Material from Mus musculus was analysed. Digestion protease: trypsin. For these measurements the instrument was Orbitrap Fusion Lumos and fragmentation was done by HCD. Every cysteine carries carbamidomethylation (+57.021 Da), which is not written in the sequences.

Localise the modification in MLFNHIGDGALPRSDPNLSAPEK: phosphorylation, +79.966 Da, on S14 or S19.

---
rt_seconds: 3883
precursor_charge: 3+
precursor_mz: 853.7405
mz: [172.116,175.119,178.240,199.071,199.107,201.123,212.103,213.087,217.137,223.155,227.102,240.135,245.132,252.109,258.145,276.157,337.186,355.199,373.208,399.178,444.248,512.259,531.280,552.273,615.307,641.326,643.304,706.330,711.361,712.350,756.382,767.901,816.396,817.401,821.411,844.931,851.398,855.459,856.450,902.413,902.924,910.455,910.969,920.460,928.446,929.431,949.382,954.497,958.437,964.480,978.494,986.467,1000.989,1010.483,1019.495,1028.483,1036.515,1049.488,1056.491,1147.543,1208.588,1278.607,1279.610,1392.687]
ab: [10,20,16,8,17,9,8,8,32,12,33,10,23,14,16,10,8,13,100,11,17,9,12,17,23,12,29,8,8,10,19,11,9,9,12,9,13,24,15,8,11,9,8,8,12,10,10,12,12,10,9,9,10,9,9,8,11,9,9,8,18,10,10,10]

Ion evidence (y5+ at 531.280, y8+ at 855.459 and b17++ at 958.437) fits S14, not S19. The residue carrying it is S14: MLFNHIGDGALPRS(ph)DPNLSAPEK.

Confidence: firm
Peak labels: [(199.107, "int. PE-CO"), (201.123, "int. LS"), (212.103, "int. PN"), (213.087, "int. DP"), (217.137, "a2+"), (227.102, "int. PE"), (245.132, "b2+"), (252.109, "int. NH"), (258.145, "y2-H2O+"), (276.157, "y2+"), (355.199, "y3-H2O+"), (373.208, "y3+"), (399.178, "int. FNH"), (444.248, "y4+"), (531.280, "y5+"), (615.307, "a5+"), (643.304, "b5+"), (756.382, "b6+"), (816.396, "y15++"), (855.459, "y8+"), (902.413, "y17++"), (928.446, "b8+"), (958.437, "b17++"), (978.494, "y19-H3PO4++"), (1049.488, "b19-H2O++"), (1056.491, "b10+")]